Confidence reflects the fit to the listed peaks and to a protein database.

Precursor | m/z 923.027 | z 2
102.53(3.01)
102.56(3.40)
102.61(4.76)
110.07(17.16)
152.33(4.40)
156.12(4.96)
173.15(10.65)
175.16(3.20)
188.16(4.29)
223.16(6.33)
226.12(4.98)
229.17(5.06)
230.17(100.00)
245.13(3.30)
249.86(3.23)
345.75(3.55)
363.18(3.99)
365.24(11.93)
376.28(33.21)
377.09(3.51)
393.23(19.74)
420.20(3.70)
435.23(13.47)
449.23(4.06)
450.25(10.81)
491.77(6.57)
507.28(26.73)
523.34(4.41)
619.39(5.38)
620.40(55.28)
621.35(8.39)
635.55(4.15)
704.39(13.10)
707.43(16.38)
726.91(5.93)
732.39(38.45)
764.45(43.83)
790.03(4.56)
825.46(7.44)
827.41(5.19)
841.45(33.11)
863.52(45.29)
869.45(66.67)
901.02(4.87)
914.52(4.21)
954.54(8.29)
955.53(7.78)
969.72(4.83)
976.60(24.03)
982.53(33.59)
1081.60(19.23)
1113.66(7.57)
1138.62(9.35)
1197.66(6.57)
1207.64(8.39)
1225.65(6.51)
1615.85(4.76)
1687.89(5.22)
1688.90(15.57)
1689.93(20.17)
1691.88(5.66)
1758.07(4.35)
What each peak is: 110.07 [immonium H], 226.12 [int PQ], 230.17 [intact tag], 245.13 [int PF], 363.18 [int PQH], 365.24 [a1], 376.28 [y1], 393.23 [b1], 420.20 [int GPQH], 435.23 [b6^2], 450.25 [b2], 491.77 [b7^2], 507.28 [b3], 523.34 [y2], 620.40 [y3], 704.39 [a5], 707.43 [y4], 726.91 [y12^2], 732.39 [b5], 764.45 [y5], 841.45 [a6], 863.52 [y6], 869.45 [b6], 914.52 [precursor-NH3^2], 954.54 [a7], 976.60 [y7], 982.53 [b7], 1081.60 [b8], 1113.66 [y8], 1138.62 [b9], 1197.66 [a10], 1207.64 [b10-H2O], 1225.65 [b10]
Assignment: (+229.16)-YGGPQHIVGSPFK(+229.16)
Estimated probability: 99%
Other candidates: none in contention
Formula: C81[13C]8H135N19[15N]2O21 | Share of listed intensity explained: 80% | Backbone bonds with an ion: 11 of 12 | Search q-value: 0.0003 | Observed mass: 1844.039 Da | Stretches of unproven order: P4-Q5

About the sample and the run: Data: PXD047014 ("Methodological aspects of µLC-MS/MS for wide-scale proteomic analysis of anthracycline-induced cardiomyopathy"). The origin of the sample is Oryctolagus cuniculus. Sample details: strain: New Zealand White; material: left ventricular myocardium; tmt channels: daunorubicin-treated and saline control, 3 animals each. Digestion was done with trypsin. How were the spectra acquired? On Q Exactive, using HCD.